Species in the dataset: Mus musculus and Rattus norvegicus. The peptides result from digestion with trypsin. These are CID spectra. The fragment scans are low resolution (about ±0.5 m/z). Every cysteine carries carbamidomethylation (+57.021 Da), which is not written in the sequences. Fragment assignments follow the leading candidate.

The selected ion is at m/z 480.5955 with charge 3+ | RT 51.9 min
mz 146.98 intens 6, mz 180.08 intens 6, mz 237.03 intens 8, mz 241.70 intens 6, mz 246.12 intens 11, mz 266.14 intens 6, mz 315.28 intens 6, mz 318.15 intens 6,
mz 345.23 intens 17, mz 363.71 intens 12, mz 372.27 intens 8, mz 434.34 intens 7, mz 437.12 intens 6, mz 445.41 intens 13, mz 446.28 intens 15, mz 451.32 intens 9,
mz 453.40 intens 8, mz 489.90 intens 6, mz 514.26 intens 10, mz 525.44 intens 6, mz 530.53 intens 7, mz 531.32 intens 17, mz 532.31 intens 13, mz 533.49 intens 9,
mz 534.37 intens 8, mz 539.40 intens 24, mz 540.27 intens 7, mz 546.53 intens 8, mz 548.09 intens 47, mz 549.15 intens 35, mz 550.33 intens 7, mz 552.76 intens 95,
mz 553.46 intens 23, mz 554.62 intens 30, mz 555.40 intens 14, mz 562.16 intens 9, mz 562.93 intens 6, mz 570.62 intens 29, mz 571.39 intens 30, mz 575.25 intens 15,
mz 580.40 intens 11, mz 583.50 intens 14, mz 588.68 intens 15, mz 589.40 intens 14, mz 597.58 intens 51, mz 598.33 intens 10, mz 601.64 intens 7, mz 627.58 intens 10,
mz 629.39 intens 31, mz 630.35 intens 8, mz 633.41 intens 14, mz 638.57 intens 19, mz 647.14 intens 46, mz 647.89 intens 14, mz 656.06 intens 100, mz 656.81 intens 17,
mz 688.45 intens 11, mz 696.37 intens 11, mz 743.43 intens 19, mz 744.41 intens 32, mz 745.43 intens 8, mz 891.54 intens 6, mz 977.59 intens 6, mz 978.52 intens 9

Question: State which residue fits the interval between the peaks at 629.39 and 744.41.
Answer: The step is 115.02; serine (S) with formylation has residue mass 115.03 and matches it.

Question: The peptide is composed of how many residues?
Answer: Peptide length = 12 residues.

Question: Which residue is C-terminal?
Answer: That is lysine (K).

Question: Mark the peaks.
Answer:
146.98,y1+ +K
246.12,y2+ +V
345.23,y3+ +V
241.70,y4++ +H
629.39,y5+ +F
315.28,y5++
744.41,y6+ +S(fo)
891.54,y7+ +F
446.28,y7++
978.52,y8+ +S
489.90,y8++
571.39,y9++ +Y
656.06,y11++ +GI
696.37,b6+
548.09,b9++ +S(fo)FH
597.58,b10++ +V
647.14,b11++ +V
531.32,b5-H2O+
539.40,b9-H2O++
434.34,a4+
630.35,y5+ 13C
745.43,y6+ 13C

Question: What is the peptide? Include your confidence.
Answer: KGIYSFS(fo)FHVVK [strong]

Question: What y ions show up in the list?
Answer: y1, y2, y3, y4, y5, y6, y7, y8, y9 and y11.

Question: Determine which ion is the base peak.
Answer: For m/z 656.06, the assignment is y11++: the last 11 residues (GIYSFSFHVVK), charge 2+.

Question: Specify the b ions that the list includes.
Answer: b6, b9, b10 and b11.

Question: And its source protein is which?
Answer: Cerebellin-2 (Cbln2, Q8BGU2, Mus musculus), residues 140 to 151 (shared; other genes: 1).